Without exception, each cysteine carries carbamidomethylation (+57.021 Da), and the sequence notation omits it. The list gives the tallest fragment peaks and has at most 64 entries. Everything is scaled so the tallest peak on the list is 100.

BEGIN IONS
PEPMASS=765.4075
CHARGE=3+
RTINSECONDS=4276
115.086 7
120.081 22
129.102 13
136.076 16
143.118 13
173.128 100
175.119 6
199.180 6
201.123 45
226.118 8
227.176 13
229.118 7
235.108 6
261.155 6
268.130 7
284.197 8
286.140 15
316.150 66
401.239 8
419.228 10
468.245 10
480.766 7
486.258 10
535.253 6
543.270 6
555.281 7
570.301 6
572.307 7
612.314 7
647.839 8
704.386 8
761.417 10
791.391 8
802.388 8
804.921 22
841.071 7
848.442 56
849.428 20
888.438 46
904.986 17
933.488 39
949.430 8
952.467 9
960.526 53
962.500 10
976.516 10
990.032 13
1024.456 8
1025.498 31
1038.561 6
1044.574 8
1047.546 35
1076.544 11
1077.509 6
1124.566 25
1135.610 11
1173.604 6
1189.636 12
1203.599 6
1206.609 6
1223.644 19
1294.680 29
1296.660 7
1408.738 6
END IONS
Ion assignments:
173.13  a(2)
316.15  b(3)
848.44  y(17)(2+)
888.44  y(9)
201.12  b(2)
933.49  y(19)(2+)
1047.55  y(21)(2+)
1025.50  y(10)
1294.68  y(13)
1124.57  y(11)
804.92  y(16)(2+)
1223.64  y(12)
904.99  y(18)(2+)
286.14  internal DLG
990.03  y(20)(2+)
129.10  y(1)-18
468.25  b(5)-18
486.26  b(5)
419.23  y(4)
761.42  y(15)(2+)
647.84  y(13)(2+)
284.20  internal LGL
791.39  y(8)
704.39  y(14)(2+)
612.31  y(12)(2+)
229.12  internal DL
1206.61  y(12)-17
261.16  y(2)
Best hit: TVDLGLSSNIAVVHPSLGDSANK [99%]
Modifications: none
Formula: C98H164N28O35
Monoisotopic mass: 2293.1914 Da
Precursor mass error: +4.0 ppm
Cleavages seen: 16 of 22
Observed mass: 2293.201 Da

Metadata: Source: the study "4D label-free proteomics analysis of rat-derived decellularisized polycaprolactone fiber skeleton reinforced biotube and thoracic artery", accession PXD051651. The sample derives from Rattus norvegicus. Conditions of this sample: material: decellularized polycaprolactone fiber reinforced biotube. The protein sample was treated with trypsin for digestion. Instrument: Orbitrap Fusion; fragmentation: HCD.